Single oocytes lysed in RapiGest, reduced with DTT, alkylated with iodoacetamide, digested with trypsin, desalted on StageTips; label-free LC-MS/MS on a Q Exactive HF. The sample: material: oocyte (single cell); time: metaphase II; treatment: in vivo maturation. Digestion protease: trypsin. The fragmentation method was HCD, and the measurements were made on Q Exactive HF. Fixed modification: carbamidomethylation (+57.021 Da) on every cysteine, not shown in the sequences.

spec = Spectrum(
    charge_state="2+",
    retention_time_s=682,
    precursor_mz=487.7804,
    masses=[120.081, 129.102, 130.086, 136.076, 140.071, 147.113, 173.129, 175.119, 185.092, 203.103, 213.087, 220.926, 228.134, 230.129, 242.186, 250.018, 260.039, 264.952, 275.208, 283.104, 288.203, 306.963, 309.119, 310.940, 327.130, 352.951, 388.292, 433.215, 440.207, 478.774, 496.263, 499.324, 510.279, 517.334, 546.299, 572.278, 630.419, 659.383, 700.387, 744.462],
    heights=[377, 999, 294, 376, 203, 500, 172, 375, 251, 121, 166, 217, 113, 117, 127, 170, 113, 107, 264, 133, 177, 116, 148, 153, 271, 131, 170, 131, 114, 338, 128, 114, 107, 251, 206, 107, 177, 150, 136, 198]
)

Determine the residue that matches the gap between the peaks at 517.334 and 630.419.
The two peaks differ by 113.085; this matches leucine or isoleucine (L/I), residue mass 113.084.

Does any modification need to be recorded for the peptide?
No reportable modification.

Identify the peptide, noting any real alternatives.
ETNLEIKK (prob. 0.99)

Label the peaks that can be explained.
y_1-H2O+ = 129.102, y_1+ = 147.113, precursor-H2O++ = 478.774, y_1-NH3+ = 130.086, b_3-H2O+ = 327.130, y_2+ = 275.208, y_4+ = 517.334, y_6+ = 744.462, y_5+ = 630.419, y_3+ = 388.292, b_2-H2O+ = 213.087, a_2+ = 203.103, y_4-H2O+ = 499.324

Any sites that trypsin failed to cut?
1 in total, after K7.

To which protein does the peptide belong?
NACHT, LRR and PYD domains-containing protein 7 (NLRP7, Q8WX94), residues 942 to 949.